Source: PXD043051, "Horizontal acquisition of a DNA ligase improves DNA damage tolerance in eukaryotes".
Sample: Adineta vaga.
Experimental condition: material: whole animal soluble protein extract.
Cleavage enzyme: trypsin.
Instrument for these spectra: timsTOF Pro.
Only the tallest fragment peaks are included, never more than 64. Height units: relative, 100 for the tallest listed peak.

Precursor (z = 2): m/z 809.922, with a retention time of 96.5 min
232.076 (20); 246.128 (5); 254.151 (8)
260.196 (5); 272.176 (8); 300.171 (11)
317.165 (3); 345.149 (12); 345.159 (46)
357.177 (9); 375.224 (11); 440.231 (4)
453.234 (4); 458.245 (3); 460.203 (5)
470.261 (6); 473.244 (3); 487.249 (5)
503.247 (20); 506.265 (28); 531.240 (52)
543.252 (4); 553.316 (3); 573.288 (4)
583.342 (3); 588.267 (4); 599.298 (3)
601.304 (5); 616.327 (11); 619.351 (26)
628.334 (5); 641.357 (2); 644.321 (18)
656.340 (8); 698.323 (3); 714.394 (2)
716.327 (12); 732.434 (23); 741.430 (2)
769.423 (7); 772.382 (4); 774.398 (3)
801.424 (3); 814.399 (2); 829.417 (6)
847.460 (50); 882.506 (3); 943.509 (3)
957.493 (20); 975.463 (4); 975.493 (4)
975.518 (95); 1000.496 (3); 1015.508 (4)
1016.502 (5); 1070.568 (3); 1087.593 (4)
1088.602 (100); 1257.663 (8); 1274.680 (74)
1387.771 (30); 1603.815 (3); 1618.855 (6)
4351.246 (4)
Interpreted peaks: 260.20 = y2 +LK, 375.22 = y3 +D, 506.27 = y4 +M, 619.35 = y5 +L, 732.43 = y6 +L, 847.46 = y7 +D, 975.52 = y8 +Q, 1088.60 = y9 +I, 1274.68 = y10 +W, 1387.77 = y11 +I, 774.40 = y12(2+) +C[+57.0215], 232.08 = b2 +AC[+57.0215], 345.16 = b3 +I, 531.24 = b4 +W, 644.32 = b5 +I, 772.38 = b6 +Q, 1000.50 = b8 +DL, 1257.66 = y10-NH3, 317.17 = a3, 503.25 = a4, 616.33 = a5, 272.18 = internal IW-CO, 300.17 = internal IW, 357.18 = internal IQD, 460.20 = internal C[+57.0215]IW, 470.26 = internal IQDL, 473.24 = internal DLLM, 573.29 = internal C[+57.0215]IWI
Interpretation: AC[+57.0215]IWIQDLLMDLK (99%)
Modified residues: carbamidomethylation on C2; Elemental formula: C73H119N17O20S2; Matched intensity: 79%; Bonds covered: 11 of 12; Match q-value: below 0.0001; Measured neutral mass: 1617.829 Da